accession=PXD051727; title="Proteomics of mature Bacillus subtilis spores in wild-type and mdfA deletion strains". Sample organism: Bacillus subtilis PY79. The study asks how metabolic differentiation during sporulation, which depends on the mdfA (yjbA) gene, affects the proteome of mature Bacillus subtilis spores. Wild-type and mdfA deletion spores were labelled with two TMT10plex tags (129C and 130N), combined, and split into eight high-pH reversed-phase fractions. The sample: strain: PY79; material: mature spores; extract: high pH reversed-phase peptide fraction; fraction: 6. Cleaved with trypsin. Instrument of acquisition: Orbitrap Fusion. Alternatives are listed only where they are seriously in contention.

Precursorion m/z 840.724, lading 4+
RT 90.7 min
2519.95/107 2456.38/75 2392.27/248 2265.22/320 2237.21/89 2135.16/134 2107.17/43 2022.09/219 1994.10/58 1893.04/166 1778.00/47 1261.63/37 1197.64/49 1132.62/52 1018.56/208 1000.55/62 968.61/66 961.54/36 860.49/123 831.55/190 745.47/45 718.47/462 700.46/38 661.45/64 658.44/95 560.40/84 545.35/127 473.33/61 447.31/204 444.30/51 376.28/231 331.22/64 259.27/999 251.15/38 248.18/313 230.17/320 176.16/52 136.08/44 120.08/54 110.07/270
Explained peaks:
y1 +K[TMT6plex]: 376.28
y2 +A: 447.31
y3 +I: 560.40
y4 +T: 661.45
y5 +G: 718.47
y6 +L: 831.55
y7 +H: 968.61
b1 +[TMT6plex]-T: 331.22
b2 +L: 444.30
b3 +T: 545.35
b4 +I: 658.44
b5 +S: 745.47
b6 +D: 860.49
b7 +T: 961.54
b8 +G: 1018.56
b14: 1893.04
b15 +E: 2022.09
b16 +L: 2135.16
b17 2+ +E: 1132.62
b18 +Q: 2392.27
y5-H2O: 700.46
b8-H2O: 1000.55
a15: 1994.10
a16: 2107.17
internal HL: 251.15
H immonium: 110.07
cleaved tag: 230.17
Putative peptide: [TMT6plex]-TLTISDTGIGMTK[TMT6plex]DELEQHLGTIAK[TMT6plex] - 99%
PTMs: a TMT 6/10/11-plex tag on the N-terminus, a TMT 6/10/11-plex tag on K13 and a TMT 6/10/11-plex tag on K25 | Elemental formula: C138[13C]12H254N33[15N]3O47S | Share of listed intensity explained: 62% | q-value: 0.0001 | Protein: Chaperone protein HtpG (htpG, P46208) | Protein's organism: Bacillus subtilis